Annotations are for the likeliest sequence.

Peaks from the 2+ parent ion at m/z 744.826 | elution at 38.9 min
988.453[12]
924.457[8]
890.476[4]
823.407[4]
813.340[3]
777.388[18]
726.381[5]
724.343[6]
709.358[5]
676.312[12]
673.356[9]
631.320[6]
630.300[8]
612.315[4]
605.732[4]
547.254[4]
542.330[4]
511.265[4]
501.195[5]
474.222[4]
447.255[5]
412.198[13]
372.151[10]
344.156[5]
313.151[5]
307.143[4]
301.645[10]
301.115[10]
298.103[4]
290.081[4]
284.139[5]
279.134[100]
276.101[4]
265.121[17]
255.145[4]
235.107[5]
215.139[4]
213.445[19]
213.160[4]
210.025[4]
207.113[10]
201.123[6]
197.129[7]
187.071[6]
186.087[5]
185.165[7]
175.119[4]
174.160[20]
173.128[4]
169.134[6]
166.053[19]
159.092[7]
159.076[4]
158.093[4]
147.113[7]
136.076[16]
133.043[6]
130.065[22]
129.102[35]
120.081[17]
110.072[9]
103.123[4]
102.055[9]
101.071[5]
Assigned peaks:
| m/z | ion |
|---|---|
| 166.053 | y1 +M[Oxidation] |
| 265.121 | y2 +V |
| 676.312 | y5 +PWQ |
| 988.453 | y9 |
| 187.071 | b2 +GE |
| 301.115 | b3 +N |
| 372.151 | b4 +A |
| 501.195 | b5 +E |
| 813.340 | b9 |
| 201.123 | y2-CH4SO |
| 612.315 | y5-CH4SO |
| 924.457 | y9-CH4SO |
| 159.076 | a2 |
| 344.156 | a4 |
| 101.071 | imm. Q |
| 102.055 | imm. E |
| 159.092 | imm. W |
Assignment: GENAEPGSAPWQVM[Oxidation] (99%)
PTMs: oxidation on M14 | Matched intensity: 23% | Bonds covered: 7 of 13 | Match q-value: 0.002 | Stretches of unproven order: G1-E2, P6-A9, P10-Q12

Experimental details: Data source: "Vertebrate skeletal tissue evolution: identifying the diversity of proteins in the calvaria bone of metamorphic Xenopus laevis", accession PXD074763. Source organism: Xenopus laevis. The sample: material: calvaria bone (frontoparietal); time: stage NF60 (metamorphic tadpole). Digestion: trypsin. Measured on Q Exactive HF-X (HCD).